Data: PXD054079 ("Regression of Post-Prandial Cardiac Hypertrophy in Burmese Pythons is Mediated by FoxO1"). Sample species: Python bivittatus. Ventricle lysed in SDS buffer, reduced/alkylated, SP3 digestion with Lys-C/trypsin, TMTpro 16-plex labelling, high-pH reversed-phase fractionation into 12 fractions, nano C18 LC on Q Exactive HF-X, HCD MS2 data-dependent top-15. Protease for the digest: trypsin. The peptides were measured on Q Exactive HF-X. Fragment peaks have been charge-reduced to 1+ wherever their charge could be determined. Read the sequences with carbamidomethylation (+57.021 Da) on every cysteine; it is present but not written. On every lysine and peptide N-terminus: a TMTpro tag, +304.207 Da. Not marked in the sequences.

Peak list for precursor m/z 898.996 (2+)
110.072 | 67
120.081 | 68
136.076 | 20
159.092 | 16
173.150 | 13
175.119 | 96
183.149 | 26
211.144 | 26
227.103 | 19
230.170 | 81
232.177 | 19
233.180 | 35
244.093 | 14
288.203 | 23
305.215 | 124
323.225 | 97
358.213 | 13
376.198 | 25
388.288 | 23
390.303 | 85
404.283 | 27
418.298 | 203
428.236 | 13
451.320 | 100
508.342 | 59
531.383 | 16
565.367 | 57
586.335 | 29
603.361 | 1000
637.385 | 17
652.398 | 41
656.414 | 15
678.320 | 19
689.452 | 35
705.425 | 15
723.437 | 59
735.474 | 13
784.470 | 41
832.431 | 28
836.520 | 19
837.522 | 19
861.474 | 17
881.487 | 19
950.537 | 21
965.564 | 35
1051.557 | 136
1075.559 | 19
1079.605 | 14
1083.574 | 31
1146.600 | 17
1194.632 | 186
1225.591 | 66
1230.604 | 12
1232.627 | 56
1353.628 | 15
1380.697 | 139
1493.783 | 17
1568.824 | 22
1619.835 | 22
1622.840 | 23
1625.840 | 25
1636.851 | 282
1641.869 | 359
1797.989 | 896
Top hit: IFSALENDPLFAR, 99%
Molecular formula: C77[13C]7H130N18[15N]2O23
Theoretical neutral mass: 1795.9793 Da
Bond coverage: 9 of 12
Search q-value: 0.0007
From protein: Acyl-coenzyme A oxidase (ACOX3, A0A9F2W8W4)
Residues: 56-68
Residues the ladder does not order: P9-A12
Assigned peaks:
  120.081 immonium F
  175.119 y1
  305.215 whole tag
  358.213 int. PLF
  376.198 y3-NH3
  390.303 a1
  418.298 b1
  565.367 b2
  586.335 y5-NH3
  603.361 y5
  652.398 b3
  705.425 b4-H2O
  723.437 b4
  832.431 y7
  836.520 b5
  837.522 b5 iso1
  965.564 b6
  1079.605 b7
  1194.632 b8
  1232.627 y11